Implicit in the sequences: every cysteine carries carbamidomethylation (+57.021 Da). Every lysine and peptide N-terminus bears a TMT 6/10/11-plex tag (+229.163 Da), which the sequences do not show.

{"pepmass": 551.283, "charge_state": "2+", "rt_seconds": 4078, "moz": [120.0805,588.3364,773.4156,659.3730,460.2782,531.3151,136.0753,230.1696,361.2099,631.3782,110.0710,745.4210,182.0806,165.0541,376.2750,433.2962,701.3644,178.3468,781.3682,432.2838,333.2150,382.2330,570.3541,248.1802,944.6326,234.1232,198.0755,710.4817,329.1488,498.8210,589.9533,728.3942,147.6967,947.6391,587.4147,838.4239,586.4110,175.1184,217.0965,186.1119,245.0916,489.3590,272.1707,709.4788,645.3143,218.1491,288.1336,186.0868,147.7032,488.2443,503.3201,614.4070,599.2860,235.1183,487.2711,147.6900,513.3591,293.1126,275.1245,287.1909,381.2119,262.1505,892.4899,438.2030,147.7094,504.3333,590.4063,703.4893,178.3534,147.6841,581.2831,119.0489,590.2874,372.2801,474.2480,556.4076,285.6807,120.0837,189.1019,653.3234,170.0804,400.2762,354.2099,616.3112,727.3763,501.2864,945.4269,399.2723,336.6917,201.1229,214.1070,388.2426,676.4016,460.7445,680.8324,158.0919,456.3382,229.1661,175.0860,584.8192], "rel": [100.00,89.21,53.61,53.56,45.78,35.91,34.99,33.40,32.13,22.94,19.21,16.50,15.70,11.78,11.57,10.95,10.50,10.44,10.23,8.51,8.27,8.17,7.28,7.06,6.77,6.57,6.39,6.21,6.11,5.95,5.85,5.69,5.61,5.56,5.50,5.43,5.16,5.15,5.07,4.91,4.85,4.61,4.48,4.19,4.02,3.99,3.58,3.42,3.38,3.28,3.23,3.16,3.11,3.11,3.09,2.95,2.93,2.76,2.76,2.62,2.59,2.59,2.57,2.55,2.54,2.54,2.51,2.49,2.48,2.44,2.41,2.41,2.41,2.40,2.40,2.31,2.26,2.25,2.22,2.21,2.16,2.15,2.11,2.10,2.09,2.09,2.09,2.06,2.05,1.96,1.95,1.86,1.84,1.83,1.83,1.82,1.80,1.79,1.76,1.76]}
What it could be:
* MVAGANFY | near certain, 99%
Modifications: only the fixed ones
Matched intensity: 62%
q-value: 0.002
Neutral mass: 1100.551 Da
Specificity: one end was not made by the enzyme
Residues the ladder does not order: none
Annotation: y1 = 182.0806; y2 = 329.1488; b1 = 361.2099; b2 = 460.2782; b3 = 531.3151; b4 = 588.3364; b5 = 659.3730; b6 = 773.4156; a1 = 333.2150; a2 = 432.2838; a3 = 503.3201; a5 = 631.3782; a6 = 745.4210; int(AN-CO) = 158.0919; int(AN) = 186.0868; imm(F) = 120.0805; imm(Y) = 136.0753; whole tag = 230.1696

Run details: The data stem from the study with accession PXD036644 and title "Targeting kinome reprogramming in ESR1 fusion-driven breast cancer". The study covers Homo sapiens and Mus musculus. Experimental condition: material: patient-derived xenograft tumor; clinical group: ER-positive breast cancer; fraction: 05. Enzymatic digestion was performed using trypsin. Instrument and fragmentation method: LTQ Orbitrap, HCD.